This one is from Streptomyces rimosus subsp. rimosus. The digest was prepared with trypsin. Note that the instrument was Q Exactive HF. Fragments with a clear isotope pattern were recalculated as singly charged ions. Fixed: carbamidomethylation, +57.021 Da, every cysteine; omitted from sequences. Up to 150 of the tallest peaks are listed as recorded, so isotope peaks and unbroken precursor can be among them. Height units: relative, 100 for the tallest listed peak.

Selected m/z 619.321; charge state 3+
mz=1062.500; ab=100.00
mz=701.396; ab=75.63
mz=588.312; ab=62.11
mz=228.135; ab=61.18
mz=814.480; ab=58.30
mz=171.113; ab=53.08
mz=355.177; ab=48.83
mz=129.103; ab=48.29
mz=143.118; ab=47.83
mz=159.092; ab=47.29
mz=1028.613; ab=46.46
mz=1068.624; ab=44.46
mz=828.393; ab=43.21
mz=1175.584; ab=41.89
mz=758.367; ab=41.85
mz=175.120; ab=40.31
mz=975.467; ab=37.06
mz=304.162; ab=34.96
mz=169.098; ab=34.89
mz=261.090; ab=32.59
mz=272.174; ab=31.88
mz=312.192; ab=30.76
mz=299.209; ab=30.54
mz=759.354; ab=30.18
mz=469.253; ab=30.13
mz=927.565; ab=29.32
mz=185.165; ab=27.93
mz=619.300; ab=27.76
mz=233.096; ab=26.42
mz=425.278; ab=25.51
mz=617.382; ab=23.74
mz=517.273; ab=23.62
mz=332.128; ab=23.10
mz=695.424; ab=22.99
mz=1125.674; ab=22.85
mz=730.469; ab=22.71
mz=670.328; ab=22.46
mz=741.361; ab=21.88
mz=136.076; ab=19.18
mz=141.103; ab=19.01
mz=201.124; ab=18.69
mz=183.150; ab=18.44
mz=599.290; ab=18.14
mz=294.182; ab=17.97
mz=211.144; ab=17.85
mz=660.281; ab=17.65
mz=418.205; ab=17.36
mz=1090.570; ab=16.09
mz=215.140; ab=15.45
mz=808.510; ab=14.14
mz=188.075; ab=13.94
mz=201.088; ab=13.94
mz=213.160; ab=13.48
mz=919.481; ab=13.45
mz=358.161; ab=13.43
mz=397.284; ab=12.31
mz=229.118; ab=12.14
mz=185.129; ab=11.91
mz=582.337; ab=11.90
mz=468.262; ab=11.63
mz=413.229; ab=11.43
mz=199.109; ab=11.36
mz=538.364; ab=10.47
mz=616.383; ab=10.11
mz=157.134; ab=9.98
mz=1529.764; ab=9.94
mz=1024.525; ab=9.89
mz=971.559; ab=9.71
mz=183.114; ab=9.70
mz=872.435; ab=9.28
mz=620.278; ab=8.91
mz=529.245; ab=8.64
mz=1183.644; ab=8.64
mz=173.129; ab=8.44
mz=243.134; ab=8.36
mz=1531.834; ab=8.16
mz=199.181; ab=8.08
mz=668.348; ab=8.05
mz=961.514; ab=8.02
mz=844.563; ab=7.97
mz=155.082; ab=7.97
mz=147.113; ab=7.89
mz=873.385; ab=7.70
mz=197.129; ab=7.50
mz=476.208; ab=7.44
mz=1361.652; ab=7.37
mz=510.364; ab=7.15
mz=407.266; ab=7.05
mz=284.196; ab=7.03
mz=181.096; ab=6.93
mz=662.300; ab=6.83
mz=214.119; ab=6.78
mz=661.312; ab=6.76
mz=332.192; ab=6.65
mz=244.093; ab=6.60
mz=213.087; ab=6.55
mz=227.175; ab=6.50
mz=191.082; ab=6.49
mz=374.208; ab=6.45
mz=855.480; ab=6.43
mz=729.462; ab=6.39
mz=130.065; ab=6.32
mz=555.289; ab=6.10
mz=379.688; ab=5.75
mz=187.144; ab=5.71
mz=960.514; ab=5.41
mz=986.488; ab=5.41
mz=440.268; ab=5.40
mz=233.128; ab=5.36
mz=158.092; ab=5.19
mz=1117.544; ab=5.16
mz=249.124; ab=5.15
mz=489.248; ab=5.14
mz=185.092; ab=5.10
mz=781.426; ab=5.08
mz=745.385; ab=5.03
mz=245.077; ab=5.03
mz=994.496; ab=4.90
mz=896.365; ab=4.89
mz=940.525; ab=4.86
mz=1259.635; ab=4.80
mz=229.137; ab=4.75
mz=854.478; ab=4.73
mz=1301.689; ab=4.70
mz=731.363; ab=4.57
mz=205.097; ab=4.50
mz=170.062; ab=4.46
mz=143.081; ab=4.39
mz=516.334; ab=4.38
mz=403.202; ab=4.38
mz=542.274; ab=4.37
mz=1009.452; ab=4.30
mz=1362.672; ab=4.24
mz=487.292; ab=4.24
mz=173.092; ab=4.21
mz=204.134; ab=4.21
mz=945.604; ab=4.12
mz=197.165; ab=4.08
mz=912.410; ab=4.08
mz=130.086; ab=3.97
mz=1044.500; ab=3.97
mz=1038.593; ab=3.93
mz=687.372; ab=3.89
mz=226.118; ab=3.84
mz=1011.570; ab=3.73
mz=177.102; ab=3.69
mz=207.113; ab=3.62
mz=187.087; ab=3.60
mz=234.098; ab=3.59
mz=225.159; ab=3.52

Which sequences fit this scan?
GLGVPAWLSFSAAGEHTR 0.99

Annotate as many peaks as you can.
1062.500: y10, 228.135: b3, 171.113: b2, 355.177: internal PAW, 143.118: a2, 159.092: Imm-W, 828.393: y8, 1175.584: y11, 175.120: y1, 975.467: y9, 670.328: y6, 741.361: y7, 599.290: y5, 468.262: internal PAWL, 413.229: y3, 1529.764: y14, 1361.652: y12, 158.092: y1-17, 229.137: b3 isotope, 542.274: y4

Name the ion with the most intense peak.
The ion y10 gives the peak at m/z 1062.500; it corresponds to the last 10 residues (SFSAAGEHTR), charge 1+.